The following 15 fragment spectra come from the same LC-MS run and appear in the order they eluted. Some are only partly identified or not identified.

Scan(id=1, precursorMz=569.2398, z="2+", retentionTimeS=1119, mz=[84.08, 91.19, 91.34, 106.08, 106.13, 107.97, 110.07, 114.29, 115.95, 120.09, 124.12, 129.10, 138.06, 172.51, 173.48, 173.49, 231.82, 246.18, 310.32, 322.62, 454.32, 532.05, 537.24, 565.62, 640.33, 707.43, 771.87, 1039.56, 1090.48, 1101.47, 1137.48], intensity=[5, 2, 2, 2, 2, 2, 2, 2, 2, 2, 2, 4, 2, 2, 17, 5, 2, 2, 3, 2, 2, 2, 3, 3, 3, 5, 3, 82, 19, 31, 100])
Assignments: -
Sequences that fit: no reliable match
Neutral mass: 1136.465 Da

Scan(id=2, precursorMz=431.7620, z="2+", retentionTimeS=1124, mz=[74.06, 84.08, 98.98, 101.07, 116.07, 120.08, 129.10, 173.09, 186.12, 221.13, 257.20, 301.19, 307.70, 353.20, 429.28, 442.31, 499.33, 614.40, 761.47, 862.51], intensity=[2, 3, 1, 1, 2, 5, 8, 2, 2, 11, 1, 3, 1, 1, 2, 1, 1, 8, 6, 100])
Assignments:
m/z 116.07: y1 +P
m/z 173.09: y2 +G
m/z 301.19: y3 +K
m/z 429.28: y4 +K
m/z 614.40: y6 +GK
m/z 307.70: y6(2+)
m/z 761.47: y7 +F
m/z 74.06: a1
m/z 221.13: a2
m/z 862.51: prec
m/z 442.31: internal-GKKK
m/z 84.08: imm. K-NH3
m/z 120.08: imm. F
Sequences that fit:
#1 TFGKKKGP (98%)
Matched intensity: 90% | Neutral mass: 861.509 Da

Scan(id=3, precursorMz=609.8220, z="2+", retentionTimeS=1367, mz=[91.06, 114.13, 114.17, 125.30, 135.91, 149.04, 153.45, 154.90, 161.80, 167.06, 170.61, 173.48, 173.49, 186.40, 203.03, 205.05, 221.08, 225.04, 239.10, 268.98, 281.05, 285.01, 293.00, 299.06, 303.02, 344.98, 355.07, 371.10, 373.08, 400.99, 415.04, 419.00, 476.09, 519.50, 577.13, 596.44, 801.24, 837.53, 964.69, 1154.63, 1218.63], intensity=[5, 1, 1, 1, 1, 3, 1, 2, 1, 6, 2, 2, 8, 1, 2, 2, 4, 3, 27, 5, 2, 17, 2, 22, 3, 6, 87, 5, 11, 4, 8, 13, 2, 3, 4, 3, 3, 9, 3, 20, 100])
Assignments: -
Sequences that fit: unknown
Neutral mass: 1217.629 Da

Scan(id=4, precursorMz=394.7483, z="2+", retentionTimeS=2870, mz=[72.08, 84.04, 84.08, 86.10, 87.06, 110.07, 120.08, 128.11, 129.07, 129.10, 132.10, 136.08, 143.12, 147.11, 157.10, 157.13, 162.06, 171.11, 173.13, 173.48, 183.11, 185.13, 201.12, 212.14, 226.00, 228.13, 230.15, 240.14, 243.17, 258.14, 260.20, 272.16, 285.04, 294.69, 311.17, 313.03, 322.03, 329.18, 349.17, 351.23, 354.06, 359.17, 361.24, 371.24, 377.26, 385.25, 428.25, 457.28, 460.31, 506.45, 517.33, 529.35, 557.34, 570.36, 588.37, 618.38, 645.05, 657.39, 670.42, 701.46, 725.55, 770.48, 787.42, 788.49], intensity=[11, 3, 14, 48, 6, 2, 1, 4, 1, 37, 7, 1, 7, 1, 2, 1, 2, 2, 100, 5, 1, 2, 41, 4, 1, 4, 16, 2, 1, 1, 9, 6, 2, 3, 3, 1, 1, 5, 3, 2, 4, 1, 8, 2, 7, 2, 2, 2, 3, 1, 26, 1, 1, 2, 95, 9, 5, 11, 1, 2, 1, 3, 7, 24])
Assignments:
m/z 132.10: y1 +L
m/z 260.20: y2 +K
m/z 361.24: y3 +T
m/z 460.31: y4 +V
m/z 517.33: y5 +G
m/z 588.37: y6 +A
m/z 294.69: y6(2+)
m/z 701.46: y7 +L
m/z 351.23: y7(2+)
m/z 201.12: b2 +SL
m/z 272.16: b3 +A
m/z 329.18: b4 +G
m/z 428.25: b5 +V
m/z 657.39: b7 +TK
m/z 243.17: y2-NH3
m/z 570.36: y6-H2O
m/z 183.11: b2-H2O
m/z 311.17: b4-H2O
m/z 173.13: a2
m/z 788.49: prec
m/z 129.07: internal-AG
m/z 129.10: internal-GV-CO
m/z 157.10: internal-GV
m/z 157.13: internal-LA-CO
m/z 185.13: internal-LA
m/z 212.14: internal-TK-H2O
m/z 228.13: internal-AGV
m/z 230.15: internal-TK
m/z 240.14: internal-GVT-H2O
m/z 258.14: internal-GVT
m/z 72.08: imm. V
m/z 84.08: imm. K-NH3
m/z 86.10: imm. L/I
Sequences that fit:
#1 SLAGVTKL (98%)
Matched intensity: 84% | Neutral mass: 787.482 Da

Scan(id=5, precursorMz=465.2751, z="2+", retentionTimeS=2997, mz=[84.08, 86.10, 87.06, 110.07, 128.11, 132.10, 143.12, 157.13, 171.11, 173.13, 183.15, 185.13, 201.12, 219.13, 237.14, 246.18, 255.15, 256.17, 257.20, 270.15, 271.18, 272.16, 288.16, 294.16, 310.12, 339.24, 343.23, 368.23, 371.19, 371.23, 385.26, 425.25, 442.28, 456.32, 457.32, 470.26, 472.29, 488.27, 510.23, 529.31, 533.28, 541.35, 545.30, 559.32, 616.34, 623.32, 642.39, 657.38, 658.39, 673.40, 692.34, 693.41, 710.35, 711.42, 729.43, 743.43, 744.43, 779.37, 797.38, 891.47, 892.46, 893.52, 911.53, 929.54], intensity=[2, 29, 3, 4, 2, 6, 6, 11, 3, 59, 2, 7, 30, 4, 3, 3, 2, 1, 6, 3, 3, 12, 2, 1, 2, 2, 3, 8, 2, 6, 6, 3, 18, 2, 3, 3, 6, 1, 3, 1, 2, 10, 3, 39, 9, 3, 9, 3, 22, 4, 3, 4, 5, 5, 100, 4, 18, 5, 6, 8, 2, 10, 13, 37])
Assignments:
m/z 132.10: y1 +L
m/z 385.26: y3 +PR
m/z 442.28: y4 +G
m/z 541.35: y5 +V
m/z 271.18: y5(2+)
m/z 642.39: y6 +T
m/z 729.43: y7 +S
m/z 201.12: b2 +SL
m/z 288.16: b3 +S
m/z 488.27: b5 +TV
m/z 368.23: y3-NH3
m/z 425.25: y4-NH3
m/z 711.42: y7-H2O
m/z 270.15: b3-H2O
m/z 371.19: b4-H2O
m/z 470.26: b5-H2O
m/z 173.13: a2
m/z 929.54: prec
m/z 86.10: imm. L/I
Sequences that fit:
#1 SLSTVGPRL (90%)
Matched intensity: 56% | Neutral mass: 928.536 Da

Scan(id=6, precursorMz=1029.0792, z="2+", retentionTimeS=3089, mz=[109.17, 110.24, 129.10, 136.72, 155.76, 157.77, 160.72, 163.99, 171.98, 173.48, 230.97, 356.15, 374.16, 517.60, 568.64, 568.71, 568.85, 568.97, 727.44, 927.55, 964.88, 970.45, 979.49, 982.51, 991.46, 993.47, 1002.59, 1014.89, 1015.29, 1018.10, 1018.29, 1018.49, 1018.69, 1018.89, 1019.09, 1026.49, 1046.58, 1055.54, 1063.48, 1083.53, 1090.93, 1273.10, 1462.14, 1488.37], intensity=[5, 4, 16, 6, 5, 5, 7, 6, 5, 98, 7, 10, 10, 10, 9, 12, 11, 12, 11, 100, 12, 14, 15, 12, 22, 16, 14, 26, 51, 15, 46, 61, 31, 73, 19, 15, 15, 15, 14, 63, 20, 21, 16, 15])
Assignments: -
Sequences that fit: not identified
Neutral mass: 2056.144 Da

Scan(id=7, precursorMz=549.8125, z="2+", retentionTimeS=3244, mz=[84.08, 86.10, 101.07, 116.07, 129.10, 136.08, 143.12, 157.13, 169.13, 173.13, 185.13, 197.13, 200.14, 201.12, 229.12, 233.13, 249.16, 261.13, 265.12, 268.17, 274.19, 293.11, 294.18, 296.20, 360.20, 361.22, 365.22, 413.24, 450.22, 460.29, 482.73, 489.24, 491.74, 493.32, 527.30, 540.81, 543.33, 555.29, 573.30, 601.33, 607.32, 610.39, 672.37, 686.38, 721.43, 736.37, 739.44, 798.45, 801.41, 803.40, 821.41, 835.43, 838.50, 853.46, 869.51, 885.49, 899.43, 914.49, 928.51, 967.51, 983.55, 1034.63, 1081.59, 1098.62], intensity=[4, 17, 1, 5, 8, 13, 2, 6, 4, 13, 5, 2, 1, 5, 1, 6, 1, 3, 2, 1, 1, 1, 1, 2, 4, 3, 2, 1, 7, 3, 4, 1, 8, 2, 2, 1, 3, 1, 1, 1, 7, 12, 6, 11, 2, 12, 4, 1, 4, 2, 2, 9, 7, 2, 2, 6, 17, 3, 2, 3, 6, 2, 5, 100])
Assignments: -
Sequences that fit: no reliable match
Neutral mass: 1097.610 Da
Part of the spectrum fits: SLYEM[Oxidation]VSRV [z=2] - b2 201.12, y2 274.19, y3 361.22, y4 460.29, y5 607.32, y6 736.37, y7 899.43

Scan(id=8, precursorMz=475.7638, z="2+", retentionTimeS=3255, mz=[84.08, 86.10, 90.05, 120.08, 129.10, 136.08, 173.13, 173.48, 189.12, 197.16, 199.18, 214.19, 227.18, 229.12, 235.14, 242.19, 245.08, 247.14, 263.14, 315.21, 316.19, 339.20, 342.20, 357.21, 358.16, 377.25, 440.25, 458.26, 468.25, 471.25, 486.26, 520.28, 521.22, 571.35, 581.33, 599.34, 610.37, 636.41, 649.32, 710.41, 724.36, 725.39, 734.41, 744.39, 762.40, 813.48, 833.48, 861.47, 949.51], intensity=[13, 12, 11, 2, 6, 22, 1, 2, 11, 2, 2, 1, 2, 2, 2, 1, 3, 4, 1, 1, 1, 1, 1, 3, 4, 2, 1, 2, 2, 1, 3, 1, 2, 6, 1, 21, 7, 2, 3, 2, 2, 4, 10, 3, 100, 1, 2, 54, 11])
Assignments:
m/z 90.05: y1 +A
m/z 189.12: y2 +V
m/z 242.19: b2 +KL
m/z 357.21: b3 +D
m/z 486.26: b4 +E
m/z 599.34: b5 +I
m/z 762.40: b6 +Y
m/z 861.47: b7 +V
m/z 339.20: b3-H2O
m/z 468.25: b4-H2O
m/z 581.33: b5-H2O
m/z 744.39: b6-H2O
m/z 214.19: a2
m/z 458.26: a4
m/z 571.35: a5
m/z 734.41: a6
m/z 833.48: a7
m/z 229.12: internal-LD
m/z 235.14: internal-YV-CO
m/z 245.08: internal-DE
m/z 263.14: internal-YV
m/z 358.16: internal-LDE
m/z 471.25: internal-LDEI
m/z 521.22: internal-DEIY
m/z 84.08: imm. K-NH3
m/z 86.10: imm. L/I
m/z 136.08: imm. Y
Sequences that fit:
#1 KLDEIYVA (95%)
Matched intensity: 83% | Neutral mass: 949.513 Da

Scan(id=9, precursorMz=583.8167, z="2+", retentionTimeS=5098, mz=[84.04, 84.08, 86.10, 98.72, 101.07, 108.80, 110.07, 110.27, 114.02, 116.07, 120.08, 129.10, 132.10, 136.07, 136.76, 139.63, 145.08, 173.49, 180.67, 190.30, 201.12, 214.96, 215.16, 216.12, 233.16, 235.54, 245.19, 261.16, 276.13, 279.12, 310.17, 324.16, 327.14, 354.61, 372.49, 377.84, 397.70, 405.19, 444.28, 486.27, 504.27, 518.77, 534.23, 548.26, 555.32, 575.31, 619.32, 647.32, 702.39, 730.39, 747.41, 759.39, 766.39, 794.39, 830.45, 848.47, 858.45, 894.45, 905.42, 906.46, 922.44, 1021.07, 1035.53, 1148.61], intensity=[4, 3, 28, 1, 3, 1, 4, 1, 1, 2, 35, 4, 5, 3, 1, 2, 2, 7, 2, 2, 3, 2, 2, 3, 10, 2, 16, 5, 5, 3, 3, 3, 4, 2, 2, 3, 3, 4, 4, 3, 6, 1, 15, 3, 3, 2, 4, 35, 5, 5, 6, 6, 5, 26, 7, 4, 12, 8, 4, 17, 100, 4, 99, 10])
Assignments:
m/z 132.10: y1 +L
m/z 245.19: y2 +L
m/z 405.19: b3 +RTM[Oxidation]
m/z 534.23: b4 +E
m/z 647.32: b5 +I
m/z 324.16: b5(2+)
m/z 794.39: b6 +F
m/z 397.70: b6(2+)
m/z 922.44: b7 +Q
m/z 1035.53: b8 +L
m/z 730.39: b6-CH4SO
m/z 858.45: b7-CH4SO
m/z 905.42: b7-NH3
m/z 619.32: a5
m/z 766.39: a6
m/z 894.45: a7
m/z 233.16: internal-IF-CO
m/z 261.16: internal-IF
m/z 276.13: internal-FQ
m/z 84.04: imm. E-H2O
m/z 86.10: imm. L/I
m/z 101.07: imm. Q
m/z 120.08: imm. F
Sequences that fit:
#1 RTM[Oxidation]EIFQLL (95%)
Matched intensity: 75% | Neutral mass: 1165.619 Da

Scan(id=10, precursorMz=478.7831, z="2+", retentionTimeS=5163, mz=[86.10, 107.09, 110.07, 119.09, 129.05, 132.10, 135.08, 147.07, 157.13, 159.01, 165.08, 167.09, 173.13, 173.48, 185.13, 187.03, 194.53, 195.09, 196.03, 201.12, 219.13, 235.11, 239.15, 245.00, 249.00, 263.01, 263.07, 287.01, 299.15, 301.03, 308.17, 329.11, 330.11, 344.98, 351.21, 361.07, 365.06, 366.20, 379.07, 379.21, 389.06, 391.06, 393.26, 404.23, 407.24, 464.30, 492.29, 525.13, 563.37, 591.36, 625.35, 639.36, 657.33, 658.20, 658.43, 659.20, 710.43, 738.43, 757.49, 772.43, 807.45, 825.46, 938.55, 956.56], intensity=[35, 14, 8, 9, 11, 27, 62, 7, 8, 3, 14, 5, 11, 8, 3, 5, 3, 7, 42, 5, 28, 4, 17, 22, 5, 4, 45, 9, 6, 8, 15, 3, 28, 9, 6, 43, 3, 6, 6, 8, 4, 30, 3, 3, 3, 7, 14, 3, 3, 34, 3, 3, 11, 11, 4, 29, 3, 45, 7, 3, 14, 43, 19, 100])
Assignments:
m/z 132.10: y1 +L
m/z 219.13: y2 +S
m/z 366.20: y3 +F
m/z 772.43: y7
m/z 185.13: b2 +AL
m/z 379.21: b4 +GH
m/z 492.29: b5 +L
m/z 591.36: b6 +V
m/z 738.43: b7 +F
m/z 825.46: b8 +S
m/z 201.12: y2-H2O
m/z 807.45: b8-H2O
m/z 404.23: b8-H2O(2+)
m/z 157.13: a2
m/z 351.21: a4
m/z 464.30: a5
m/z 563.37: a6
m/z 710.43: a7
m/z 956.56: prec
m/z 308.17: internal-LGH
m/z 407.24: internal-GHLV
m/z 86.10: imm. L/I
m/z 110.07: imm. H
Sequences that fit:
#1 ALGHLVFSL (95%)
Matched intensity: 44% | Neutral mass: 955.552 Da

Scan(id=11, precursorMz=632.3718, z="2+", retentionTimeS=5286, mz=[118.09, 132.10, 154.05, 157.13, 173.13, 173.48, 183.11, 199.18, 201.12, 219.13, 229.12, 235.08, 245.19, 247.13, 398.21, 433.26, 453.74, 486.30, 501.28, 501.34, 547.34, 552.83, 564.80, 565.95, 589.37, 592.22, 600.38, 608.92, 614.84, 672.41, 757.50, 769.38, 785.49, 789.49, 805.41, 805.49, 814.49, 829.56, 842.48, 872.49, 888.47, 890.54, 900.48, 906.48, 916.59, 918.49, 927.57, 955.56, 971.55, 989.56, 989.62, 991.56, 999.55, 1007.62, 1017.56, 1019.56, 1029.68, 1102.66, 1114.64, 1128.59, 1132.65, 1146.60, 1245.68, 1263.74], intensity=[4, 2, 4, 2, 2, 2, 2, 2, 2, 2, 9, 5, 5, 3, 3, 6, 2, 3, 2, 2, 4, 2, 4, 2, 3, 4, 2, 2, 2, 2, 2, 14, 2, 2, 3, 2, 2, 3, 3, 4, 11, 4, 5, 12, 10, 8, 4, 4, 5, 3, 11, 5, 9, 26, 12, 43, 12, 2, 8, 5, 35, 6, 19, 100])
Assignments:
m/z 132.10: y1 +L
m/z 245.19: y2 +L
m/z 829.56: y7
m/z 916.59: y8 +S
m/z 1029.68: y9 +L
m/z 235.08: b2 +SM[Oxidation]
m/z 906.48: b8
m/z 453.74: b8(2+)
m/z 1019.56: b9 +L
m/z 1132.65: b10 +L
m/z 842.48: b8-CH4SO
m/z 888.47: b8-H2O
m/z 955.56: b9-CH4SO
m/z 501.28: b9-H2O(2+)
m/z 1114.64: b10-H2O
m/z 991.56: a9
m/z 600.38: prec-CH4SO(2+)
m/z 1263.74: prec
Sequences that fit:
#1 SM[Oxidation]LSTRLTLLL (98%)
Matched intensity: 54% | Neutral mass: 1262.729 Da

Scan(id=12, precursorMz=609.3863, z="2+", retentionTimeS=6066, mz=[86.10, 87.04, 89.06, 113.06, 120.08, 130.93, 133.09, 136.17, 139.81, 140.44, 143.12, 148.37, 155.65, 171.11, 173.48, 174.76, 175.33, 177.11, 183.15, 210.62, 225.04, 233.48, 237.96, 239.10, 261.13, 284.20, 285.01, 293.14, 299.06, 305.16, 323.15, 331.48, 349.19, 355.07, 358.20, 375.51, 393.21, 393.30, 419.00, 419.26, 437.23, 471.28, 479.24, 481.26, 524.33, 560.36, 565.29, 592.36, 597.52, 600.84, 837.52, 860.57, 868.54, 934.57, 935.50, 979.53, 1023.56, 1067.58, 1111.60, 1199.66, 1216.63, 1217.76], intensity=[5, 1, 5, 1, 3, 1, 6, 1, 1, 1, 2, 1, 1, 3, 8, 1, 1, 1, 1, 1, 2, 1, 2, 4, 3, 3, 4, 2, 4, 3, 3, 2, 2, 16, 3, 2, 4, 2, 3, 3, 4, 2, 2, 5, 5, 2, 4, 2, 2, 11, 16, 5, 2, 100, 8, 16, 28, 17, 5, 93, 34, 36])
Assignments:
m/z 358.20: y3 +PEL
m/z 471.28: y4 +I
m/z 837.52: y7 +PLR
m/z 419.26: y7(2+)
m/z 934.57: y8 +P
m/z 524.33: y9(2+) +L
m/z 171.11: b2 +GL
m/z 284.20: b3 +L
m/z 860.57: b8
m/z 143.12: a2
m/z 1217.76: prec
m/z 86.10: imm. L/I
Sequences that fit:
#1 GLLPPLRIPEL (90%)
Matched intensity: 36% | Neutral mass: 1216.758 Da

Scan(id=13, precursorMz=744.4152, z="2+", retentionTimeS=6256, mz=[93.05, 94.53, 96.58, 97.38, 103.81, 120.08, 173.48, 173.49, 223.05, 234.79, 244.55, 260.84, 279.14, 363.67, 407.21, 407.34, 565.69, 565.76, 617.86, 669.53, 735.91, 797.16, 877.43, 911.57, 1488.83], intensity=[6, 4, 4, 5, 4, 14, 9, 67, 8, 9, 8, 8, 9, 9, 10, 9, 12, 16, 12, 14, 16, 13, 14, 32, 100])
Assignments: -
Sequences that fit: no reliable match
Neutral mass: 1486.816 Da

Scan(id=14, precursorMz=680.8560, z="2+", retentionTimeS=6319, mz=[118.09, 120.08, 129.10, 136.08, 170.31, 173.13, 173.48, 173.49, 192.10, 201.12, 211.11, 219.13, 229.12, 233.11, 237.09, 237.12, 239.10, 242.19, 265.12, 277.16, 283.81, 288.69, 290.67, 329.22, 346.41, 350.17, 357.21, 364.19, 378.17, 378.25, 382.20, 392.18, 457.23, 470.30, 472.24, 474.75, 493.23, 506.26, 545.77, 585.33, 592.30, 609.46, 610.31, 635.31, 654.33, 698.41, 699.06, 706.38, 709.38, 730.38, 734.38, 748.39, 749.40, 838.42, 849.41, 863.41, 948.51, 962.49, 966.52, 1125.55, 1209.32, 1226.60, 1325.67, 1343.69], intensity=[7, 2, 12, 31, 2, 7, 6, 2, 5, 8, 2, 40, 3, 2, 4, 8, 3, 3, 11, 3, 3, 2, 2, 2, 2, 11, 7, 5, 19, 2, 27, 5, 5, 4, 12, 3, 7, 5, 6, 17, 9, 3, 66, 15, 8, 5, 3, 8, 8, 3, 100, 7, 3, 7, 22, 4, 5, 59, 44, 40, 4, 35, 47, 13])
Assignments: -
Sequences that fit: unknown
Neutral mass: 1359.697 Da

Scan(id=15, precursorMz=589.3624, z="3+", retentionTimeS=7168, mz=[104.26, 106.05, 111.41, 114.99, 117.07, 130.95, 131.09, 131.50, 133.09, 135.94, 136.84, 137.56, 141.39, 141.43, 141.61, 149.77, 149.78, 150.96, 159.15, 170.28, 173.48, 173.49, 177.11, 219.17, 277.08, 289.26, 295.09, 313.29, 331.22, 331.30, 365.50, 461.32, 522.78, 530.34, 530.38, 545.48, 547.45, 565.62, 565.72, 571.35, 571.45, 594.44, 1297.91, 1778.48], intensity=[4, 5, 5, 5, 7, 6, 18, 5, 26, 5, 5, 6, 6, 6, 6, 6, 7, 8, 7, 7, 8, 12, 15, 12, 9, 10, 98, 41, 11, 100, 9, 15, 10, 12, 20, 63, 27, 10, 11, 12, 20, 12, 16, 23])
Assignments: -
Sequences that fit: no peptide assigned
Neutral mass: 1765.065 Da

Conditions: Source species: Homo sapiens. The experiment did not involve protease digestion of the sample. Instrument for these spectra: Orbitrap Fusion.